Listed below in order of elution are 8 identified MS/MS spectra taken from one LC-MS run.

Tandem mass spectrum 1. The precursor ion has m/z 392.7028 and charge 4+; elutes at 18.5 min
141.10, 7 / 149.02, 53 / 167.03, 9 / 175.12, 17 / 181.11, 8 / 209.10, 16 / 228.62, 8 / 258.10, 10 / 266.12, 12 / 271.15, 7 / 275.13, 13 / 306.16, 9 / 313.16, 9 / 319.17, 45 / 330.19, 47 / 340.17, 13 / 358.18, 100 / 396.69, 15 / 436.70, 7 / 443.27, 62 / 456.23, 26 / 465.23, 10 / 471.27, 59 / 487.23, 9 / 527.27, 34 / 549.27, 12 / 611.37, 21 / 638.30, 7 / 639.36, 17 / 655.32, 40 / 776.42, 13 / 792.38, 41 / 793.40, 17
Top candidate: RGGSLPAHHQAHGSR (high, 99%)
Interpreted peaks: 175.12 -> y1+, 181.11 -> internal-AH-CO, 209.10 -> internal-AH, 228.62 -> y4++, 266.12 -> internal-HQ, 271.15 -> b3+, 275.13 -> internal-HH, 306.16 -> internal-PAH, 319.17 -> y3+, 330.19 -> a4+, 340.17 -> b4-H2O+, 358.18 -> b4+, 396.69 -> y7++, 456.23 -> y4+, 465.23 -> y8++, 471.27 -> b5+, 527.27 -> y5+, 549.27 -> y10++, 638.30 -> y6-NH3+, 639.36 -> b7+, 655.32 -> y6+, 776.42 -> b8+, 792.38 -> y7+

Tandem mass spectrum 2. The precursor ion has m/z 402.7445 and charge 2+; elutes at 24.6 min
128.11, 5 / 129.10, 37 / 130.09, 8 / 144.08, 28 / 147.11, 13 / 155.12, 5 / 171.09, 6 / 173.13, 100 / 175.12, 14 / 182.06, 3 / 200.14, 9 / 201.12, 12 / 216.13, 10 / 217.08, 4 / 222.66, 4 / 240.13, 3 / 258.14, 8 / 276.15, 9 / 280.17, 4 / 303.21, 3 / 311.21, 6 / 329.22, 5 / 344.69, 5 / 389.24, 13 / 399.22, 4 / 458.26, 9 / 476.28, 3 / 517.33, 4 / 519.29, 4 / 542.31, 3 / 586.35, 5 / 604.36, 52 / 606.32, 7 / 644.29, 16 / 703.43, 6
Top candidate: TVSKLEK (high, 99%)
Interpreted peaks: 129.10 -> y1-H2O+, 130.09 -> y1-NH3+, 147.11 -> y1+, 173.13 -> a2+, 201.12 -> b2+, 216.13 -> internal-SK, 258.14 -> y2-H2O+, 276.15 -> y2+, 311.21 -> internal-SKL-H2O, 329.22 -> internal-SKL, 389.24 -> y3+, 399.22 -> b4-NH3+, 517.33 -> y4+, 586.35 -> y5-H2O+, 604.36 -> y5+, 703.43 -> y6+

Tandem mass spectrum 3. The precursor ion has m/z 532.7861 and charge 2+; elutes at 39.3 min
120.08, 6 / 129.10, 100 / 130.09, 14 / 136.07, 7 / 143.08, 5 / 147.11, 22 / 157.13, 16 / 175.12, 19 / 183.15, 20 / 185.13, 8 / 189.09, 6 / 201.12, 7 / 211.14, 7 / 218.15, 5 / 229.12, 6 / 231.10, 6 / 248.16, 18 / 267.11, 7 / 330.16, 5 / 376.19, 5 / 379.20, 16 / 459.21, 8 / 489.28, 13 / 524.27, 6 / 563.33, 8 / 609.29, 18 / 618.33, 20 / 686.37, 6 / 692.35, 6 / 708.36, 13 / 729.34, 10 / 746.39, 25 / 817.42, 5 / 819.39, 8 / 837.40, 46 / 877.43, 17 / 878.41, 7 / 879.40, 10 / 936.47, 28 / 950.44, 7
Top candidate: KVEVTEMTK (high, 99%)
Interpreted peaks: 129.10 -> y1-H2O+, 130.09 -> y1-NH3+, 147.11 -> y1+, 211.14 -> b2-NH3+, 248.16 -> y2+, 330.16 -> internal-EVT, 379.20 -> y3+, 459.21 -> internal-EVTE, 524.27 -> precursor-NH3++, 609.29 -> y5+, 686.37 -> b6+, 708.36 -> y6+, 817.42 -> b7+, 819.39 -> y7-H2O+, 837.40 -> y7+, 936.47 -> y8+

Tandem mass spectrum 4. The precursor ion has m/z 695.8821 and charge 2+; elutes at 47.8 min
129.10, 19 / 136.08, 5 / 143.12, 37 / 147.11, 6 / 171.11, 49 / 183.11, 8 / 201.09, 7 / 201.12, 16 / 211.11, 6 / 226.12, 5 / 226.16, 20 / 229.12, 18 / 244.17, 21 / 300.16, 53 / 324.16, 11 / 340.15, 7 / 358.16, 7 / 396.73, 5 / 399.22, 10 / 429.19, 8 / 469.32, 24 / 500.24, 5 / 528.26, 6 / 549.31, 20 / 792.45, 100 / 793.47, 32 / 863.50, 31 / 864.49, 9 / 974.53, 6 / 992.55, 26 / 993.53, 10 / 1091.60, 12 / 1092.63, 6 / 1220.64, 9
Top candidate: AVEVEAPPEPKPK (high, 99%)
Interpreted peaks: 129.10 -> y1-H2O+, 143.12 -> a2+, 147.11 -> y1+, 171.11 -> b2+, 201.09 -> internal-EA, 201.12 -> internal-VE-CO, 211.11 -> internal-VE-H2O, 226.16 -> y2-H2O+, 229.12 -> internal-VE, 244.17 -> y2+, 300.16 -> b3+, 324.16 -> internal-PPE, 340.15 -> internal-EVE-H2O, 358.16 -> internal-EVE, 396.73 -> y7++, 399.22 -> b4+, 429.19 -> internal-EVEA, 469.32 -> y4+, 528.26 -> b5+, 792.45 -> y7+, 863.50 -> y8+, 974.53 -> y9-H2O+, 992.55 -> y9+, 1091.60 -> y10+, 1220.64 -> y11+

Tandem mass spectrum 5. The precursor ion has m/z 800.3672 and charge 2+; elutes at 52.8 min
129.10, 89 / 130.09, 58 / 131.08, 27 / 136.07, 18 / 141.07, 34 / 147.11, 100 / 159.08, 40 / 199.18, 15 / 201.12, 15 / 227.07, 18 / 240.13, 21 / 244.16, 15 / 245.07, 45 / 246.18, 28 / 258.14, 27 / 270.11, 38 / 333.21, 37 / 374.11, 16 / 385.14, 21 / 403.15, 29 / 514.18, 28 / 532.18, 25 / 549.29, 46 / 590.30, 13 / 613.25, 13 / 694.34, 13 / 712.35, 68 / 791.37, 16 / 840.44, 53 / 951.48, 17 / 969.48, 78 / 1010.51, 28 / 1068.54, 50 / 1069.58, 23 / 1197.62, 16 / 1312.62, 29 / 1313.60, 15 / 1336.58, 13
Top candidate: GTEDEVEKYSESVK (high, 99%)
Interpreted peaks: 129.10 -> y1-H2O+, 130.09 -> y1-NH3+, 131.08 -> a2+, 136.07 -> Imm-Y, 141.07 -> b2-H2O+, 147.11 -> y1+, 159.08 -> b2+, 227.07 -> internal-ED-H2O, 240.13 -> internal-EK-H2O, 245.07 -> internal-ED, 246.18 -> y2+, 258.14 -> internal-EK, 270.11 -> b3-H2O+, 333.21 -> y3+, 385.14 -> b4-H2O+, 403.15 -> b4+, 514.18 -> b5-H2O+, 532.18 -> b5+, 549.29 -> y5+, 590.30 -> y10-H2O++, 613.25 -> b6-H2O+, 694.34 -> y6-H2O+, 712.35 -> y6+, 791.37 -> precursor-H2O++, 840.44 -> y7+, 951.48 -> y8-H2O+, 969.48 -> y8+, 1068.54 -> y9+, 1197.62 -> y10+, 1312.62 -> y11+

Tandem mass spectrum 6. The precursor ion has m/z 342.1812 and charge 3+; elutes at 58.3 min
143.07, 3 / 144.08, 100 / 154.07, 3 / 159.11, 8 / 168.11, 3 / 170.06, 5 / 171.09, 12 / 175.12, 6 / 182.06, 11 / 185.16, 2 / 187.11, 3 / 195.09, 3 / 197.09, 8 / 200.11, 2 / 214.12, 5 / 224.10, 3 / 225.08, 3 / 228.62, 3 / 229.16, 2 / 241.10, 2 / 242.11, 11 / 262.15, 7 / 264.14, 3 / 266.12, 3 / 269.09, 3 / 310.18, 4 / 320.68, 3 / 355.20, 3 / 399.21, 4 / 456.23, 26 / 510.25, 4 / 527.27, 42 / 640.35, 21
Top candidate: QQQLHQSR (fairly high, 95%)
Interpreted peaks: 175.12 -> y1+, 262.15 -> y2+, 264.14 -> y4++, 320.68 -> y5++, 510.25 -> y4-NH3+, 527.27 -> y4+, 640.35 -> y5+

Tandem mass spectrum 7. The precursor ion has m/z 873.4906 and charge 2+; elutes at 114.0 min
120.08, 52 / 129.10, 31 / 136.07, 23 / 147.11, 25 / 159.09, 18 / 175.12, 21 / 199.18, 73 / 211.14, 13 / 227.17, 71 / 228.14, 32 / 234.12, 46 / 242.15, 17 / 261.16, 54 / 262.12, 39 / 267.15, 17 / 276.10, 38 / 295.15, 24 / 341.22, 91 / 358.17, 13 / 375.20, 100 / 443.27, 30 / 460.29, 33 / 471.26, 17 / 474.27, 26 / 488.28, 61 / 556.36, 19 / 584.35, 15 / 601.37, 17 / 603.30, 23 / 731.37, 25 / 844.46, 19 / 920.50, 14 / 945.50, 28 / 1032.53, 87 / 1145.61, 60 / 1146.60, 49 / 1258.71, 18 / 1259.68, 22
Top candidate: ILNFLLSTLQENVNK (high, 99%)
Interpreted peaks: 120.08 -> Imm-F, 129.10 -> y1-H2O+, 147.11 -> y1+, 199.18 -> a2+, 227.17 -> b2+, 228.14 -> internal-LN, 234.12 -> internal-NF-CO, 242.15 -> internal-LQ, 261.16 -> y2+, 262.12 -> internal-NF, 341.22 -> b3+, 375.20 -> internal-LNF, 460.29 -> a4+, 471.26 -> b4-NH3+, 474.27 -> y4+, 488.28 -> b4+, 584.35 -> b5-NH3+, 601.37 -> b5+, 603.30 -> y5+, 731.37 -> y6+, 844.46 -> y7+, 945.50 -> y8+, 1032.53 -> y9+, 1145.61 -> y10+, 1258.71 -> y11+

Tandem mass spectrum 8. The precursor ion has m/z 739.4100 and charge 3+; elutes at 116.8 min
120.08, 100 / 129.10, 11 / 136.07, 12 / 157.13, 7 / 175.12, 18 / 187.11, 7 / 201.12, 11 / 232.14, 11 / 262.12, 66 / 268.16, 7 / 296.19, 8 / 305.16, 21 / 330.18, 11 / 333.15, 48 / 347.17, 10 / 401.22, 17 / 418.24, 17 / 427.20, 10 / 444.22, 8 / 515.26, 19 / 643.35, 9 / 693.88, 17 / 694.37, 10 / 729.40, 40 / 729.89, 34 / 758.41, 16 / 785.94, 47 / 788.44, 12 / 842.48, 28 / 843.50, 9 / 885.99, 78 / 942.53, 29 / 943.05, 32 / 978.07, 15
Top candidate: GGFALSLLATAEAARPPGLFTR (fairly high, 90%)
Interpreted peaks: 120.08 -> Imm-F, 175.12 -> y1+, 201.12 -> internal-LS, 262.12 -> b3+, 268.16 -> internal-PGL, 305.16 -> a4+, 333.15 -> b4+, 515.26 -> b6-H2O+, 643.35 -> y12++, 693.88 -> y13++, 729.40 -> y14++, 785.94 -> y15++, 842.48 -> y16++, 885.99 -> y17++, 942.53 -> y18++, 978.07 -> y19++

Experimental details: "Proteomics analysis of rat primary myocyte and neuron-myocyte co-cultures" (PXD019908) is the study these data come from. The sample comes from Rattus norvegicus. The study asks how sympathetic neurons affect cardiomyocyte network dynamics and conduction, using neonatal rat cardiomyocyte monocultures and sympathetic stellate neuron–cardiomyocyte co-cultures. Label-free proteomics compared co-cultures with myocyte monocultures. Only the co-culture runs are in this set. The enzyme used for digestion was trypsin. MS used: Q Exactive.